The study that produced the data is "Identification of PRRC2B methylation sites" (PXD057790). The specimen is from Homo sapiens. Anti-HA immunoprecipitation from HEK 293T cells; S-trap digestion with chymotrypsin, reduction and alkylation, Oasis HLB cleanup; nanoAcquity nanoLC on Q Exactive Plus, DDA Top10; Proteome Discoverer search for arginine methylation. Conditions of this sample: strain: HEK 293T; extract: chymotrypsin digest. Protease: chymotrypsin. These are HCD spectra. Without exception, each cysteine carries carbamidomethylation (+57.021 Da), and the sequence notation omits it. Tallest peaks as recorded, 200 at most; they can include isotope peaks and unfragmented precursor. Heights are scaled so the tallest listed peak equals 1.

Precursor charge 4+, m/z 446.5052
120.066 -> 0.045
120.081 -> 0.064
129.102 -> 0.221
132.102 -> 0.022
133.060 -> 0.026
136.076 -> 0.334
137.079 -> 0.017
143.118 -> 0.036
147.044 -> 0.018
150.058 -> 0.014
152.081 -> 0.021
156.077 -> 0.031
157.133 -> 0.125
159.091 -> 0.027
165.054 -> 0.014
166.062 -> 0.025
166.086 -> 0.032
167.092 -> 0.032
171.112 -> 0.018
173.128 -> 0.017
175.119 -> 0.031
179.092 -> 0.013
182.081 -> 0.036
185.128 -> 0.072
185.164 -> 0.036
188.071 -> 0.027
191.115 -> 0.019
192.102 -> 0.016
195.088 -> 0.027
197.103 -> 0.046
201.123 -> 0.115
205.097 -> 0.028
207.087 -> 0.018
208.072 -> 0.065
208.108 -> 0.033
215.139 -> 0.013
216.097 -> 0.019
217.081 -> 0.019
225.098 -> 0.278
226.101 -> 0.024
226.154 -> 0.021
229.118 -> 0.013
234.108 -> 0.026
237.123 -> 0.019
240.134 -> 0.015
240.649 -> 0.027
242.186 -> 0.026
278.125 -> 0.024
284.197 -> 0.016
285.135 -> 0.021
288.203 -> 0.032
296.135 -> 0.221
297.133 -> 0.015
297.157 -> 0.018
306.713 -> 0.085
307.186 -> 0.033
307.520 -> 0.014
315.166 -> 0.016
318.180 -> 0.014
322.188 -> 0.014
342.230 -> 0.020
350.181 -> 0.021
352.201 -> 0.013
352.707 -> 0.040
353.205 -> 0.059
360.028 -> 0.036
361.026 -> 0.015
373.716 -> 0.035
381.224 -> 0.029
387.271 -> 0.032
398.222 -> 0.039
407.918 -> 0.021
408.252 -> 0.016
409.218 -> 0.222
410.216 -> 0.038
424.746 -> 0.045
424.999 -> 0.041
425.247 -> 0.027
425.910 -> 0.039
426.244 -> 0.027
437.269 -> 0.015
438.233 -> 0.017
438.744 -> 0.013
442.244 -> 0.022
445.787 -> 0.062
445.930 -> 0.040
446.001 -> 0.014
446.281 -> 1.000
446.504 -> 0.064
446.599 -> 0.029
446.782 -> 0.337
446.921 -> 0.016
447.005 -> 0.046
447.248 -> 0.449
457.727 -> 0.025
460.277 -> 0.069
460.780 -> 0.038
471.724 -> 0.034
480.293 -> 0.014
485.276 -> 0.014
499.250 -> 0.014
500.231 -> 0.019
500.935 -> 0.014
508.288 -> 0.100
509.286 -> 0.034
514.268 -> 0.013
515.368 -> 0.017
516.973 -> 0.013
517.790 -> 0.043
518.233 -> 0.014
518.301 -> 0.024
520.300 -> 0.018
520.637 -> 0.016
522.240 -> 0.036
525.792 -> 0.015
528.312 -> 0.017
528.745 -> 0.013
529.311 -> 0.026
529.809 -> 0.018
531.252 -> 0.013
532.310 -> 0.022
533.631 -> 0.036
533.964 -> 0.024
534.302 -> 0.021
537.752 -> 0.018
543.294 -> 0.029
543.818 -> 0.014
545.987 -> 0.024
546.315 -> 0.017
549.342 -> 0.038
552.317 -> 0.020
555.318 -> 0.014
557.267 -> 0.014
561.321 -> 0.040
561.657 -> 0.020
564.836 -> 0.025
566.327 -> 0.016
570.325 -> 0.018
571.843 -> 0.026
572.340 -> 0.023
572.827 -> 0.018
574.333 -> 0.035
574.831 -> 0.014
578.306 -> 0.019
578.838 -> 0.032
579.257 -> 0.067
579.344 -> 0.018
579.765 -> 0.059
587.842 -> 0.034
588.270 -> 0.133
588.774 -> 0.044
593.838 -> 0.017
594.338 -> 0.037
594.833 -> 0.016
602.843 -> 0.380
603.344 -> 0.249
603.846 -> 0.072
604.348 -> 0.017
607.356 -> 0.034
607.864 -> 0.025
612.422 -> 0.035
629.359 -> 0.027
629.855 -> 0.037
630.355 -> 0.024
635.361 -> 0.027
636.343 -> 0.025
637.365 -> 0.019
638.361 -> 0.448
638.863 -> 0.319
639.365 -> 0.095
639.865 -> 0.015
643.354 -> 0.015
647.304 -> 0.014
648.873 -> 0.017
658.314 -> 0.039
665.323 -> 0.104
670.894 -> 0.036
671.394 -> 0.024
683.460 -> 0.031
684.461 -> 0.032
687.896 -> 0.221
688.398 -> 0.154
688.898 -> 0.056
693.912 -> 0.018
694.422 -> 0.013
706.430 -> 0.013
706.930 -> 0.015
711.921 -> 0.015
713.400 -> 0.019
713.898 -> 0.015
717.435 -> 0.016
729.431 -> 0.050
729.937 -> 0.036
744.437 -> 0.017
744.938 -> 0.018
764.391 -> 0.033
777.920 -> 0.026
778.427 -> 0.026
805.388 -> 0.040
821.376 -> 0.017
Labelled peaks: y1 at 120.066, y7++ at 460.277, y7+++ at 307.186, y8++ at 517.790, y9++ at 574.333, y10++ at 602.843, y11++ at 638.361, y11+++ at 425.910, y12++ at 687.896, y13++ at 744.437, y15++++ at 424.746, b2 at 225.098, b3 at 296.135, b4 at 409.218, b5 at 508.288, b7 at 636.343, b15+++ at 555.318, y2-H2O at 201.123, y6-NH3++ at 373.716, y10-H2O++ at 593.838, y11-H2O++ at 629.359, y11-NH3++ at 629.855, b2-H2O at 207.087, b3-H2O at 278.125, a2 at 197.103, a4 at 381.224, a5 at 480.293, p-NH3++++ at 442.244, p++++ at 446.504, int. VA-CO at 143.118, int. AL-CO at 157.133, int. VA at 171.112, int. AL at 185.128, int. ID at 229.118, int. ALV at 284.197, int. HAL at 322.188, Y immonium at 136.076, Y immonium 13C at 137.079, b2 13C at 226.101, y7+++ 13C at 307.520, y15++++ 13C at 424.999, y15++++ 13C2 at 425.247, y11+++ 13C at 426.244, y7++ 13C at 460.780, b5 13C at 509.286, y9++ 13C at 574.831, y10++ 13C at 603.344, y10++ 13C2 at 603.846, y10++ 13C3 at 604.348, y11-NH3++ 13C at 630.355, y11++ 13C at 638.863, y11++ 13C2 at 639.365, y11++ 13C3 at 639.865, y12++ 13C at 688.398, y12++ 13C2 at 688.898, y13++ 13C at 744.938
Plausible peptides:
1) SHALVAGIDRYPRKVT [99%]
PTMs: none
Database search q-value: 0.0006
Organism: Homo sapiens
Precursor neutral mass: 1781.992 Da
Order taken from the database: R10-V15